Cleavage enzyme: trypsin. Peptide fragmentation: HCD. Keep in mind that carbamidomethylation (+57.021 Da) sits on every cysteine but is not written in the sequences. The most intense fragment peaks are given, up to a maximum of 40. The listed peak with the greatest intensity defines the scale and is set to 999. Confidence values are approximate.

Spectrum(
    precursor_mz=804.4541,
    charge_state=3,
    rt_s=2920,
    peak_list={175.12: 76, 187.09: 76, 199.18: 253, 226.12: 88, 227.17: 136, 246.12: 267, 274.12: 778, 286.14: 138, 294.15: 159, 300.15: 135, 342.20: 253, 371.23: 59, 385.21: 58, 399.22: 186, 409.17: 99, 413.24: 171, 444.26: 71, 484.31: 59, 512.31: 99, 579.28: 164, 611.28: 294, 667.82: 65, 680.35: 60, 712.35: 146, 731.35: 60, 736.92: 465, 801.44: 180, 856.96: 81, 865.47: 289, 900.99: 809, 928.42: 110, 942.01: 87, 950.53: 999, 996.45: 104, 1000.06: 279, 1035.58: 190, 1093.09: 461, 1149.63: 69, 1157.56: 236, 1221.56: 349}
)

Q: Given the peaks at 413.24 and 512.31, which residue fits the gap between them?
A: With a residue mass of 99.07, valine (V) matches the gap of 99.07.

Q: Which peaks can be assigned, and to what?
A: 175.12 [y1], 444.26 [y4], 736.92 [y14^2], 801.44 [y15^2], 865.47 [y16^2], 900.99 [y17^2], 950.53 [y18^2], 1000.06 [y19^2], 1035.58 [y20^2], 1093.09 [y21^2], 227.17 [b2], 342.20 [b3], 413.24 [b4], 512.31 [b5], 856.96 [y16-17^2], 942.01 [y18-17^2], 199.18 [a2], 484.31 [a5], 286.14 [int DAV], 300.15 [int LDA], 385.21 [int DAVV], 399.22 [int LDAV]

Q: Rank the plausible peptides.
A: ILDAVVAQEPLHRGGGQIIPTAR - 99%

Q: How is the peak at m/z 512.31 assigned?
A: What appears at m/z 512.31 is b5, namely the first 5 residues (ILDAV), charge 1+.

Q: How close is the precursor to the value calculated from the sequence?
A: With a calculated m/z of 804.4554, the error comes to -1.7 ppm.

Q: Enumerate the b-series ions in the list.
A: b2, b3, b4 and b5.